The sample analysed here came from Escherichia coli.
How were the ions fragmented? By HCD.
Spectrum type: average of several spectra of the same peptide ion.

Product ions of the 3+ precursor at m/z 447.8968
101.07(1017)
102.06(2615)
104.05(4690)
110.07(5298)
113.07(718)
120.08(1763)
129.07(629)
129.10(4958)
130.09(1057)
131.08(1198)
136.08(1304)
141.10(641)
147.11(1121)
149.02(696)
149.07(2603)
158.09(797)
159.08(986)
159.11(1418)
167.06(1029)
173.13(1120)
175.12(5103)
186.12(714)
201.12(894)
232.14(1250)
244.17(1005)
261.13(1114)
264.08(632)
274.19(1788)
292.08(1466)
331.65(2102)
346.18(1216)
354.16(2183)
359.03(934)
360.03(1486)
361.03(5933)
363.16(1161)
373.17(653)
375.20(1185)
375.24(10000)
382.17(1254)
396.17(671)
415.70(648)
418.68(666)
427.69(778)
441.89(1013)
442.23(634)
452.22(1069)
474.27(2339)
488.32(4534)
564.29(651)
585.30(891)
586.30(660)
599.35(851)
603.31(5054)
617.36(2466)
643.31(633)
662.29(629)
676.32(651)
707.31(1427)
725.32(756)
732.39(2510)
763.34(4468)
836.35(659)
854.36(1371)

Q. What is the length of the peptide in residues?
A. Number of residues: 11.

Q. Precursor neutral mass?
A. From (m/z − 1.00728) × 3 we get 1340.669 Da.

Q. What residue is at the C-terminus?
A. R (arginine).

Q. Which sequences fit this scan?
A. EKH[Carbamidomethyl]SADEITVR (confidence 0.85); [Carbamidomethyl]-EKHSADEITVR (confidence 0.05)
The doubt is over which residue is modified.

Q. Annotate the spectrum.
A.
175.12,y1
274.19,y2
375.24,y3
488.32,y4
617.36,y5
732.39,y6
452.22,b3
725.32,b6
363.16,b6^2
854.36,b7
427.69,b7^2
158.09,y1-NH3
599.35,y5-H2O
261.13,b4-H2O^2
707.31,b6-H2O
354.16,b6-H2O^2
836.35,b7-H2O
418.68,b7-H2O^2
102.06,a1
441.89,precursor-H2O^3
131.08,internal SA-CO
159.08,internal SA
173.13,internal TV-CO
201.12,internal TV
110.07,immonium H
442.23,precursor-H2O^3 isotope

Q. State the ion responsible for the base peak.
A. The ion y3 accounts for m/z 375.24: the last 3 residues (TVR), charge 1+.

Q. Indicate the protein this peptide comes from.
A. FMN-dependent NADH:quinone oxidoreductase (azoR, P41407), residues 31 to 41.